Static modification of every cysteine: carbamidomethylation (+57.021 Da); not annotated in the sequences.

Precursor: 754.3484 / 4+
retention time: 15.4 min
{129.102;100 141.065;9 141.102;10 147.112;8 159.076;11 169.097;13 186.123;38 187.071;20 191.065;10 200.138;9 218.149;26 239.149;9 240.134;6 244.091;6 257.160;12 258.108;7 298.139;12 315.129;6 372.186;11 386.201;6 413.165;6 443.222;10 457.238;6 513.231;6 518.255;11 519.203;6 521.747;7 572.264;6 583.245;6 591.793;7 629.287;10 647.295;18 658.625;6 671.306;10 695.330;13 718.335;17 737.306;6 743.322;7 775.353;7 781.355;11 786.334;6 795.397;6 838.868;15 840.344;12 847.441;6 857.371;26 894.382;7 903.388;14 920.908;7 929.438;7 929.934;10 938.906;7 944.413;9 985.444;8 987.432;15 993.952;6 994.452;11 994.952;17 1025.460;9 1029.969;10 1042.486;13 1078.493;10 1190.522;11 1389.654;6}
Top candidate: GKADAGKEGNNPAENGDAKTDQAQKAEGAGD
ID confidence: 0.90
Modified residues: none
Precursor error: +1.2 ppm
Source protein: Non-histone chromosomal protein HMG-17 (HMGN2, P05204)
Position in protein: 58-88
Observed mass: 3013.364 Da
Stretches of unproven order: G1-K2, G6-N11, P12-N15, G16-D17, A18-K19, T20-A23, A26-A29, G30-D31
Peaks accounted for: 169.097 [b2-NH3], 186.123 [b2], 191.065 [y2], 239.149 [b3-H2O], 240.134 [b3-NH3], 244.091 [y3-H2O], 257.160 [b3], 258.108 [int(ADA)], 298.139 [int(PAE)], 315.129 [int(AEN)], 372.186 [b4], 386.201 [int(KADA)], 443.222 [b5], 457.238 [int(QKAE)], 513.231 [b11-NH3++], 519.203 [y6], 521.747 [b11++], 629.287 [y7-H2O], 647.295 [y7], 695.330 [y14++], 718.335 [b15-H2O++], 775.353 [y8], 781.355 [y16++], 894.382 [y18-NH3++], 1025.460 [b11-NH3], 1042.486 [b11], 1190.522 [y12], 1389.654 [y14]

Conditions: In terms of species, the sample is from Homo sapiens. Sample details: clinical group: histologically normal; time: fetal; material: testis; extract: basic reversed-phase peptide fractionation; method: basic reversed-phase fractionation, LTQ Orbitrap Elite; fraction: 17. Dissociation method: HCD.